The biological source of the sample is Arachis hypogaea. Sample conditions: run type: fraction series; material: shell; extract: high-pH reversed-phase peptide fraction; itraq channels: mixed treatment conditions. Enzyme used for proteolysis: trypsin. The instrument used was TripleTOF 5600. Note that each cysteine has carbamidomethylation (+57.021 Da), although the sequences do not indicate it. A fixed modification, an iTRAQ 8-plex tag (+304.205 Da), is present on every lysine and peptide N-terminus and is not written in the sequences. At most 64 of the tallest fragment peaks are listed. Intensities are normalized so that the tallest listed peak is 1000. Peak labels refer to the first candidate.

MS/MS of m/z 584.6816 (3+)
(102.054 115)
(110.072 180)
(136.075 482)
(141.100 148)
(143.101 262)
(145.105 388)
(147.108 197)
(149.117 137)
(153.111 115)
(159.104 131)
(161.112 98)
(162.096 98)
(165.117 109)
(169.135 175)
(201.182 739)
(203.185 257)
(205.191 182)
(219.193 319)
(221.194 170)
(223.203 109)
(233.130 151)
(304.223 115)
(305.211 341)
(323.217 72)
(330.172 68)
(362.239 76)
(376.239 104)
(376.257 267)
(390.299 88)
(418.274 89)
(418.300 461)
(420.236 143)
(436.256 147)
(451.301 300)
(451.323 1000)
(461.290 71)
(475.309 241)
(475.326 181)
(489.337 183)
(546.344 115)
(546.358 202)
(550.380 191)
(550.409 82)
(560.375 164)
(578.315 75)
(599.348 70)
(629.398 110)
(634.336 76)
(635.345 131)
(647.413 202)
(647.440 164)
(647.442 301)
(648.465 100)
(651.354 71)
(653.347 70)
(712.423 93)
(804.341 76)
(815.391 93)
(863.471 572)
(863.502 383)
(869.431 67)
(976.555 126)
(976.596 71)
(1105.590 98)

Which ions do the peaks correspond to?
imm(E) (102.05), tag ion (305.21), a1 (390.30), b1 (418.30), y1 (451.32), b2 (475.33), b3 (546.36), y2 (550.38), b4-H2O (629.40), b4 (647.41), y3 (647.44), b6 (863.47), b7 (976.56), b8 (1105.59)

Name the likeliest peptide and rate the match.
IGATTDLEPVK (prob. 99%)